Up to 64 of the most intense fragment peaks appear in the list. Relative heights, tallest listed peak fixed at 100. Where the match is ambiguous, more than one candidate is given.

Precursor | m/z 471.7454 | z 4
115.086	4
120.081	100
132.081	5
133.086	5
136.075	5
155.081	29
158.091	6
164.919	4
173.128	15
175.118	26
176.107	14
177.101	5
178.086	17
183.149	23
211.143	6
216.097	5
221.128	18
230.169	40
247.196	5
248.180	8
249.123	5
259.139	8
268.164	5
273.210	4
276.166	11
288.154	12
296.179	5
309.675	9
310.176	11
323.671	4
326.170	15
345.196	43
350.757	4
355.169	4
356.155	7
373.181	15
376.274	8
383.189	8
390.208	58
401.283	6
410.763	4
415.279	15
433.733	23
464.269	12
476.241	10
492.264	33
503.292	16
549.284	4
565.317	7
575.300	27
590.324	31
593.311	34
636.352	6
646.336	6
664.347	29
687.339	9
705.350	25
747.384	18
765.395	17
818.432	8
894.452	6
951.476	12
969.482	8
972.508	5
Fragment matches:
m/z 120.081: imm F
m/z 155.081: int(GP)
m/z 158.091: y1-17
m/z 175.118: y1
m/z 183.149: int(PL-28)
m/z 211.143: int(PL)
m/z 216.097: int(NT)
m/z 221.128: int(FT-28)
m/z 230.169: tag ion
m/z 249.123: int(FT)
m/z 259.139: y2-17
m/z 268.164: int(GPL)
m/z 276.166: y2
m/z 323.671: y12^4
m/z 326.170: int(PLD)
m/z 345.196: b1
m/z 373.181: y3-17
m/z 383.189: int(GPLD)
m/z 390.208: y3
m/z 464.269: a2
m/z 492.264: b2
m/z 503.292: y4
m/z 565.317: a3
m/z 575.300: b3-18
m/z 590.324: y5
m/z 593.311: b3
m/z 636.352: a4
m/z 646.336: y12^2
m/z 664.347: b4
m/z 687.339: y6-18
m/z 705.350: y6
m/z 747.384: b5-18
m/z 765.395: b5
m/z 818.432: y7
m/z 894.452: b6-18
m/z 951.476: b7-18
m/z 969.482: b7
m/z 972.508: y9
Match: [+229.1629]-DFTATFGPLDSLNTR (prob. 0.99)
Modifications: a TMT 6/10/11-plex tag on the N-terminus
Error: -5.5 ppm
Intensity explained: 78%
Cleavages seen: 14 of 14
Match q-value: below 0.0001

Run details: The sample was taken from Mus musculus. Sample conditions: material: CD4+ T cell blasts; extract: streptavidin affinity purification; mixed: p110δ-AviTag vs control pull-down, unstimulated vs TCR-stimulated. enzyme=trypsin. The spectra come from Q Exactive Plus, and fragmentation was by HCD.